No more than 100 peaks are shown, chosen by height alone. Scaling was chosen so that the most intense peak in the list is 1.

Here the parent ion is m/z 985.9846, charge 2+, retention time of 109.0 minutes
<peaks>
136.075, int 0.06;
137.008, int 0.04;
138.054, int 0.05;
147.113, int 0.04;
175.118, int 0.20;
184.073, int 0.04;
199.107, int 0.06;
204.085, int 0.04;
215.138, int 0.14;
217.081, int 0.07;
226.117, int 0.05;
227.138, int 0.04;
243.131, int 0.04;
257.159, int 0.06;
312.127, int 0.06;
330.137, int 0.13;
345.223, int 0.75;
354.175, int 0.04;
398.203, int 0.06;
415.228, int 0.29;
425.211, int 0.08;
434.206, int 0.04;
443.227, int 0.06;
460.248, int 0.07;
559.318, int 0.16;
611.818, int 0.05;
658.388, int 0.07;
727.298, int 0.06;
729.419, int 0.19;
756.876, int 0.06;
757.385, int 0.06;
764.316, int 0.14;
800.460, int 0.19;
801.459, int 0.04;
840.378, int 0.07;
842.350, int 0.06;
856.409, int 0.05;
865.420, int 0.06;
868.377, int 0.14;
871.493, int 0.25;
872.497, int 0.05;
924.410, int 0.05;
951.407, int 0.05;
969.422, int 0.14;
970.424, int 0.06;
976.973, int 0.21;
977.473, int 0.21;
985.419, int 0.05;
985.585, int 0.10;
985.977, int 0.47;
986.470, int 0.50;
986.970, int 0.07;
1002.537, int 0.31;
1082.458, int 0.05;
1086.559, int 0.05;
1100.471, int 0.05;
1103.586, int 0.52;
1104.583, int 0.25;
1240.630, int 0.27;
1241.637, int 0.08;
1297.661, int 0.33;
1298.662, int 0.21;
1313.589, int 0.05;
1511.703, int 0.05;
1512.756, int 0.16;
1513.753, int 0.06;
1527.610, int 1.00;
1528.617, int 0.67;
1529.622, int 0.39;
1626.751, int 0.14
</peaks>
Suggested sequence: ELSESQGHTMAAAVVDGIR, secure
Formula: C81H135N25O30S | Theoretical neutral mass: 1969.9527 Da | Precursor error: +1.0 ppm | Share of listed intensity explained: 65% | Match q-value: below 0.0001
Fragment annotation: 175.118 (y1), 345.223 (y3), 460.248 (y4), 559.318 (y5), 658.388 (y6), 729.419 (y7), 800.460 (y8), 871.493 (y9), 1002.537 (y10), 1103.586 (y11), 1240.630 (y12), 1297.661 (y13), 1512.756 (y15), 756.876 (y15^2+), 243.131 (b2), 868.377 (b8), 969.422 (b9), 1100.471 (b10), 1313.589 (b13), 1511.703 (b15), 1626.751 (b16), 443.227 (y4-17), 1086.559 (y11-17), 611.818 (y12-18^2+), 856.409 (y17-17^2+), 951.407 (b9-18), 1082.458 (b10-18), 215.138 (a2), 840.378 (a8), 976.973 (precursor-18^2+), 985.977 (precursor^2+), 217.081 (int. SE), 757.385 (y15^2+ isotope), 801.459 (y8 isotope), 872.497 (y9 isotope), 970.424 (b9 isotope), 977.473 (precursor-18^2+ isotope), 986.470 (precursor^2+ isotope), 986.970 (precursor^2+ 2nd isotope), 1104.583 (y11 isotope), 1241.637 (y12 isotope), 1298.662 (y13 isotope), 1513.753 (y15 isotope)

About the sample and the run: Organisms in this study: Macaca mulatta and Rattus norvegicus. Sample conditions: material: dorsolateral prefrontal cortex; time: 15.5 years of age; age group: young; extract: heat-stable fraction, total lysate (unenriched). Digestion protease: trypsin. Acquired on Q Exactive.